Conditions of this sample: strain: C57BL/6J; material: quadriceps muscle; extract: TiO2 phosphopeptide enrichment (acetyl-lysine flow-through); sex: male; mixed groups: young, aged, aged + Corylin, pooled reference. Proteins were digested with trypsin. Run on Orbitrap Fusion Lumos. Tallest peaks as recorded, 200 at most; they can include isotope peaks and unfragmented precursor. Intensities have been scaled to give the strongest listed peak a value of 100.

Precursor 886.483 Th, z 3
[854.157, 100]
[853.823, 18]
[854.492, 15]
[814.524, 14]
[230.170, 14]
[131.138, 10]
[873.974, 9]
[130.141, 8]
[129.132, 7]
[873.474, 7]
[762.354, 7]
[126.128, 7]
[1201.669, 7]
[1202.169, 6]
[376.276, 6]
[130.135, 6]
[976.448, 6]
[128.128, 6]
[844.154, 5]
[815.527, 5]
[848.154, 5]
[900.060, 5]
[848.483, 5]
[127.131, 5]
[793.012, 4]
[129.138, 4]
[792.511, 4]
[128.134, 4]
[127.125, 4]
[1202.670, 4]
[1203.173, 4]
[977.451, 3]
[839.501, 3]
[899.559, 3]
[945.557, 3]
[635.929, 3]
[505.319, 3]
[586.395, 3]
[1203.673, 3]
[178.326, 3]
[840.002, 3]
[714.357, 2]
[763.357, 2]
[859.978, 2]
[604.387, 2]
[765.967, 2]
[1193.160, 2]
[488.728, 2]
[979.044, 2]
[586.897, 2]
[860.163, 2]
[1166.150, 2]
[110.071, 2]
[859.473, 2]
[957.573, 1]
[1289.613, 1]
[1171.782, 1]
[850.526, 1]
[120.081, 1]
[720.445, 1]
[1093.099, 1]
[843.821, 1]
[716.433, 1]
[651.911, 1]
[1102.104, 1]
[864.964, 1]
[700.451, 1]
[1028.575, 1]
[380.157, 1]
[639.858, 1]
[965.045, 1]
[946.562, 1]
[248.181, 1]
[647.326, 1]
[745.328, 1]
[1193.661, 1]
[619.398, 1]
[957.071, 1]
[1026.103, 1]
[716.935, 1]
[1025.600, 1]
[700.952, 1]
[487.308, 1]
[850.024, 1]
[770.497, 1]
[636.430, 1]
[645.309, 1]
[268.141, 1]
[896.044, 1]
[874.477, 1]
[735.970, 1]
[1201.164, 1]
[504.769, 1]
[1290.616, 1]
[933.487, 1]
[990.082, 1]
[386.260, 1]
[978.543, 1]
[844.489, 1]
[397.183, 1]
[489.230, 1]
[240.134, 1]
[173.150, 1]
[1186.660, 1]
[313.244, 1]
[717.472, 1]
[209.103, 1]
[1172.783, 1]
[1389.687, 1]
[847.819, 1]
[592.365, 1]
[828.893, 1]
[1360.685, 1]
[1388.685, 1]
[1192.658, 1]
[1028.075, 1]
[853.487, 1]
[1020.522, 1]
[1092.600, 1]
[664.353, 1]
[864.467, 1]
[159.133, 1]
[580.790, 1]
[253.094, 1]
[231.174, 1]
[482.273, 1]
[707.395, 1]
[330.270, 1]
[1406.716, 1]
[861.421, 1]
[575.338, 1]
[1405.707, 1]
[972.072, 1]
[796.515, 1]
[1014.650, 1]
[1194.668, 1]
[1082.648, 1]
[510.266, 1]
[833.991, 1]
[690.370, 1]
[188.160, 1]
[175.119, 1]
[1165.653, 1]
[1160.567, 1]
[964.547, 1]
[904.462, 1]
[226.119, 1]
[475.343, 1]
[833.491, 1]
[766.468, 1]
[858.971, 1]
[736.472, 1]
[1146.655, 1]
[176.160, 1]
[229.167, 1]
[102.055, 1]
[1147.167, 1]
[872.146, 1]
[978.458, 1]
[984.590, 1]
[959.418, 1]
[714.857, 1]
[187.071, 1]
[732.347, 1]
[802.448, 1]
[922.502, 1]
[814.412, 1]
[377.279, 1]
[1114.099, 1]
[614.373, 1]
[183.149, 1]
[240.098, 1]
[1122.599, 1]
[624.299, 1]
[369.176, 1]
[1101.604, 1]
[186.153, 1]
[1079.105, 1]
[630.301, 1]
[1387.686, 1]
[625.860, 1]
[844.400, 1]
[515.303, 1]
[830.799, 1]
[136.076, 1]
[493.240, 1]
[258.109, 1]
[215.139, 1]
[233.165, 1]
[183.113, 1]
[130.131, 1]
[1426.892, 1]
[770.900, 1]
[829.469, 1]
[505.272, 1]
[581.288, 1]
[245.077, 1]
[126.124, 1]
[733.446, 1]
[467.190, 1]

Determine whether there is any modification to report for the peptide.
Yes (acetylation on the N-terminus, phosphorylation on S1, a TMT 6/10/11-plex tag on K13 and a TMT 6/10/11-plex tag on K18).

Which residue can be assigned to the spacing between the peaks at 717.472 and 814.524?
They sit 97.052 apart, and that matches proline (P) (residue mass 97.053).

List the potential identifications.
{"[Acetyl]-S[Phospho]RELHDVDLAEVK[TMT6plex]PLVEK[TMT6plex]": 0.99}

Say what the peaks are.
102.055 imm E | 110.071 imm H | 126.124 tag reporter | 126.128 tag reporter | 127.125 tag reporter | 127.131 tag reporter | 128.128 tag reporter | 128.134 tag reporter | 129.132 tag reporter | 129.138 tag reporter | 130.131 tag reporter | 130.135 tag reporter | 130.141 tag reporter | 131.138 tag reporter | 230.170 whole tag | 231.174 whole tag iso1 | 268.141 b2-H3PO4 | 376.276 y1 | 377.279 y1 iso1 | 397.183 b3-H3PO4 | 467.190 internal-HDVD | 487.308 y2-H2O | 488.728 b8-H3PO4 2+ | 489.230 b8-H3PO4 2+ iso1 | 505.319 y2 | 510.266 b4-H3PO4 | 580.790 b10-H3PO4 2+ | 581.288 b10-H3PO4 2+ iso1 | 586.395 y6 2+ | 586.897 y6 2+ iso1 | 604.387 y3 | 635.929 y7 2+ | 636.430 y7 2+ iso1 | 645.309 b11-H3PO4 2+ | 647.326 b5-H3PO4 | 700.451 y8 2+ | 700.952 y8 2+ iso1 | 717.472 y4 | 735.970 y9 2+ | 736.472 y9 2+ iso1 | 762.354 b6-H3PO4 | 763.357 b6-H3PO4 iso1 | 792.511 y10 2+ | 793.012 y10 2+ iso1 | 796.515 y5-H2O | 814.524 y5 | 815.527 y5 iso1 | 850.024 y11 2+ | 850.526 y11 2+ iso1 | 853.823 p-H3PO4 3+ | 861.421 b7-H3PO4 | 873.474 b13-H3PO4 2+ | 873.974 b13-H3PO4 2+ iso1 | 874.477 b13-H3PO4 2+ iso2 | 899.559 y12 2+ | 900.060 y12 2+ iso1 | 957.071 y13 2+ | 957.573 y13 2+ iso1 | 976.448 b8-H3PO4 | 977.451 b8-H3PO4 iso1 | 978.458 b8-H3PO4 iso2 | 978.543 b15-H3PO4 2+ | 979.044 b15-H3PO4 2+ iso1 | 1025.600 y14 2+ | 1026.103 y14 2+ iso1 | 1028.075 b16-H3PO4 2+ | 1028.575 b16-H3PO4 2+ iso1 | 1092.600 b17-H3PO4 2+ | 1093.099 b17-H3PO4 2+ iso1 | 1146.655 y16 2+ | 1147.167 y16 2+ iso1 | 1160.567 b10-H3PO4 | 1171.782 y6 | 1172.783 y6 iso1 | 1289.613 b11-H3PO4 | 1290.616 b11-H3PO4 iso1 | 1388.685 b12-H3PO4 | 1389.687 b12-H3PO4 iso1